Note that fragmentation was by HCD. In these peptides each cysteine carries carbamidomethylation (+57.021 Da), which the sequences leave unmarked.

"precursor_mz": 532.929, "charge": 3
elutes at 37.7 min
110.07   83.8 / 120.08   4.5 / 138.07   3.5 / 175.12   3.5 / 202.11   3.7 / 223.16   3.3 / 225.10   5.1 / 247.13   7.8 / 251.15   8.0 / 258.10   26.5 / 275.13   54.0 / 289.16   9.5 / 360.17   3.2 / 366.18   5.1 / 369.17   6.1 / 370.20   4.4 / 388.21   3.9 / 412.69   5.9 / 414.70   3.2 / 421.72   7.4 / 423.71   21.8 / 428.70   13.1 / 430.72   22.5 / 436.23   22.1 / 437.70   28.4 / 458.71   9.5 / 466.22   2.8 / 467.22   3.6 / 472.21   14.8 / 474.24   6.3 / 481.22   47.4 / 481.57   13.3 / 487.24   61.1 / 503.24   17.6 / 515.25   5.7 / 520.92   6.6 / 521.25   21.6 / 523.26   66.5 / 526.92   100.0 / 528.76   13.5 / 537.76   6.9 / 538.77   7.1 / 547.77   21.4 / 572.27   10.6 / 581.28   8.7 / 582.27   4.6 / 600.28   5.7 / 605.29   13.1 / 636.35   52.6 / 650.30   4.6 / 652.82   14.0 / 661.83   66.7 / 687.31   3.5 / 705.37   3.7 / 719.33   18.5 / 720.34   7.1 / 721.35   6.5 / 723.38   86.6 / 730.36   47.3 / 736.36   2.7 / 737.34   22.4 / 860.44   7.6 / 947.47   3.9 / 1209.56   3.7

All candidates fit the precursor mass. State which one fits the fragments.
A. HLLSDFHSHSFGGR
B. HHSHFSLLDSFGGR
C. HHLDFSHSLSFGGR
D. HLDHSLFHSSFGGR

The answer is C, HHLDFSHSLSFGGR.

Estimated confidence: 99%
Identified fragments:
m/z 175.12: y1
m/z 289.16: y3
m/z 436.23: y4
m/z 523.26: y5
m/z 636.35: y6
m/z 723.38: y7
m/z 860.44: y8
m/z 430.72: y8++
m/z 947.47: y9
m/z 474.24: y9++
m/z 547.77: y10++
m/z 1209.56: y11
m/z 605.29: y11++
m/z 661.83: y12++
m/z 730.36: y13++
m/z 487.24: y13+++
m/z 275.13: b2
m/z 138.07: b2++
m/z 388.21: b3
m/z 503.24: b4
m/z 650.30: b5
m/z 737.34: b6
m/z 369.17: b6++
m/z 437.70: b7++
m/z 481.22: b8++
m/z 537.76: b9++
m/z 581.28: b10++
m/z 705.37: y7-H2O
m/z 421.72: y8-H2O++
m/z 538.77: y10-H2O++
m/z 652.82: y12-H2O++
m/z 721.35: y13-H2O++
m/z 370.20: b3-H2O
m/z 719.33: b6-H2O
m/z 360.17: b6-H2O++
m/z 428.70: b7-H2O++
m/z 472.21: b8-H2O++
m/z 528.76: b9-H2O++
m/z 572.27: b10-H2O++
m/z 247.13: a2
m/z 526.92: parent-H2O+++
m/z 223.16: int(HL-CO)
m/z 225.10: int(SH)
m/z 251.15: int(HL)
m/z 366.18: int(HLD)
m/z 110.07: immonium H
m/z 120.08: immonium F